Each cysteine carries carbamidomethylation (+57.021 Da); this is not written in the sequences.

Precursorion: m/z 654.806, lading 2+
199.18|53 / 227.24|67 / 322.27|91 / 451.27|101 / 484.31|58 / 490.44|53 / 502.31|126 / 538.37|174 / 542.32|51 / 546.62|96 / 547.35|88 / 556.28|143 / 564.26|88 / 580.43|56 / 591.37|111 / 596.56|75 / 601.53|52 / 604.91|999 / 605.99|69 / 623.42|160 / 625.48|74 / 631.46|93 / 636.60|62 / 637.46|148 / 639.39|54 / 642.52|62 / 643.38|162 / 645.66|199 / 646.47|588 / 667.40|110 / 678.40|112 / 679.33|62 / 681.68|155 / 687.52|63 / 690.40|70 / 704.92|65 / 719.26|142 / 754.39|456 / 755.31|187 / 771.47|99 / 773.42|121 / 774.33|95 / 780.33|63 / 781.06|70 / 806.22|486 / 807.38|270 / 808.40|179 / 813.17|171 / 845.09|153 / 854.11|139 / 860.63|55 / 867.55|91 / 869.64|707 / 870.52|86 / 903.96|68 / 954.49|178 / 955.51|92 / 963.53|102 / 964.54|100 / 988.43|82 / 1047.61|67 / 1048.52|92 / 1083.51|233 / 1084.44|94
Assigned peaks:
199.18	b(2)-H2O
451.27	y(3)
484.31	b(5)-H2O
502.31	b(5)
564.26	y(4)
631.46	b(6)
645.66	prec-H2O²⁺
678.40	y(5)
679.33	y(5) isotope
963.53	y(8)
988.43	b(9)-NH3
Shortlist:
1) TDEGVENLFER	very strong, 99%
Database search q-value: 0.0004
Neutral mass: 1307.597 Da
Order not shown by the fragments: T1-E3, G4-V5, F9-R11

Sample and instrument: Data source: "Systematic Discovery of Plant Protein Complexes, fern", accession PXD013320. organism=Ceratopteris richardii. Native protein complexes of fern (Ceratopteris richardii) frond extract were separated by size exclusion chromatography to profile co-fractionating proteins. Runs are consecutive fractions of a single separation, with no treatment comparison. Sample details: run type: fraction series; material: frond extract; extract: native extract, size exclusion chromatography. Proteolysis: trypsin. The measurements were made on Orbitrap Fusion. Low-resolution MS/MS; allow 0.5 m/z on fragment masses.